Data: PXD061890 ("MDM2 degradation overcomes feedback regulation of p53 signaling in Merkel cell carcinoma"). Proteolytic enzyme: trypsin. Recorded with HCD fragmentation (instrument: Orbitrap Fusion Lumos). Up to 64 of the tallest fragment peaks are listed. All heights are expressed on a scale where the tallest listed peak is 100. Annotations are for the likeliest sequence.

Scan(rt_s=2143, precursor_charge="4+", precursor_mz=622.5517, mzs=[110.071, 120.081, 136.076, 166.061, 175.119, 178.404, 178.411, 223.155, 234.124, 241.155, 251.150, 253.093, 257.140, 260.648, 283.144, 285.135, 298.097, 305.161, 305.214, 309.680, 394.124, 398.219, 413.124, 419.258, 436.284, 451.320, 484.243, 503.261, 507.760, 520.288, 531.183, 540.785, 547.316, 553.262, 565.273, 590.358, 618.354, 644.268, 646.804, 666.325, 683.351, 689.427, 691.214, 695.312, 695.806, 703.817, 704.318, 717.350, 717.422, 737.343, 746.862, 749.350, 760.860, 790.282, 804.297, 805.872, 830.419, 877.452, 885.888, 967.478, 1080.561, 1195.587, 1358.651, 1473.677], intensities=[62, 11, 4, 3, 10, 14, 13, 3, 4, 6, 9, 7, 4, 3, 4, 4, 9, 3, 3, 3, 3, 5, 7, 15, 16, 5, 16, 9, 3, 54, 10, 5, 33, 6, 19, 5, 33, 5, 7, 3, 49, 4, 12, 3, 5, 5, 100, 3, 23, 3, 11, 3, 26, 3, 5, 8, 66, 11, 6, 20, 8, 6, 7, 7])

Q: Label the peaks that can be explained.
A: 110.07 is imm. H; 120.08 is imm. F; 136.08 is imm. Y; 175.12 is y1; 223.16 is internal IH-CO; 251.15 is internal IH; 253.09 is internal HD; 257.14 is internal HF-CO; 260.65 is y4++; 285.14 is internal HF; 298.10 is internal C[Carbamidomethyl]H; 305.16 is y2-NH3; 305.21 is cleaved tag; 394.12 is internal DYD; 398.22 is internal IHF; 413.12 is internal C[Carbamidomethyl]HD; 419.26 is b1; 484.24 is y7++; 503.26 is y4-NH3; 507.76 is b6++; 520.29 is y4; 531.18 is internal HDYD; 540.79 is y8++; 547.32 is b2; 553.26 is b11+++; 565.27 is b7++; 590.36 is a3; 618.35 is b3; 646.80 is b8++; 666.33 is y5-NH3; 683.35 is y5; 689.43 is a4; 695.31 is b9-H2O++; 695.81 is b9-NH3++; 704.32 is b9++; 717.42 is b4; 737.34 is y11++; 760.86 is b10++; 805.87 is y12++; 830.42 is y6; 877.45 is b5; 885.89 is y13++; 967.48 is y7; 1080.56 is y8; 1195.59 is y9; 1358.65 is y10; 1473.68 is y11

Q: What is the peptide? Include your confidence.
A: [TMTpro]-NQAVC[Carbamidomethyl]HDYDIHFYPTFR
Estimated probability: 0.99
Also possible: none found